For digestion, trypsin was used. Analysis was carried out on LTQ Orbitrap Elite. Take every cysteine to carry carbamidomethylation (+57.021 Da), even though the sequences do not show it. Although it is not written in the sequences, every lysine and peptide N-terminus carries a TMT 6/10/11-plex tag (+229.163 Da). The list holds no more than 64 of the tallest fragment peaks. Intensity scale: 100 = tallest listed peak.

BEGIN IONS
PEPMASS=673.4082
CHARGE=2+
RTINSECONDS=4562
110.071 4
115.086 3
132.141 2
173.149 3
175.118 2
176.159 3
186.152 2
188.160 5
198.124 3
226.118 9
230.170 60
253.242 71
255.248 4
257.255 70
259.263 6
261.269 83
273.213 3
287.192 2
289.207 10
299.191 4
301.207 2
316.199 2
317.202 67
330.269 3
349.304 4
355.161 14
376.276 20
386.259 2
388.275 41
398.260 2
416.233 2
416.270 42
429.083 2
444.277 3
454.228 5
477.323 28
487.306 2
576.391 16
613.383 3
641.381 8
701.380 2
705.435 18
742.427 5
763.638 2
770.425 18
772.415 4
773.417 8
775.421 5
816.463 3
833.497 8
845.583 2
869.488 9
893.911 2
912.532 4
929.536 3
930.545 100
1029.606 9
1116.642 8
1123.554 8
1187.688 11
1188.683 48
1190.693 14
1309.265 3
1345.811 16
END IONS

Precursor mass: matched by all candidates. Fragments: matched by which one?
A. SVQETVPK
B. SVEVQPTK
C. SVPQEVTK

Chosen: C (SVPQEVTK). Totals of matched b and y ions: 5 for A, 7 for B and 12 for C.

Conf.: confident, 99%
Fragment annotation: {"198.12": "int. PQ-CO", "226.12": "int. PQ", "230.17": "cleaved tag", "289.21": "a1", "317.20": "b1", "355.16": "int. PQE", "376.28": "y1", "388.28": "a2", "398.26": "b2-H2O", "416.27": "b2", "454.23": "int. VPQE", "477.32": "y2", "576.39": "y3", "613.38": "a4", "641.38": "b4", "705.44": "y4", "742.43": "a5", "770.43": "b5", "816.46": "y5-NH3", "833.50": "y5", "869.49": "b6", "912.53": "y6-H2O", "930.55": "y6", "1029.61": "y7", "1345.81": "precursor"}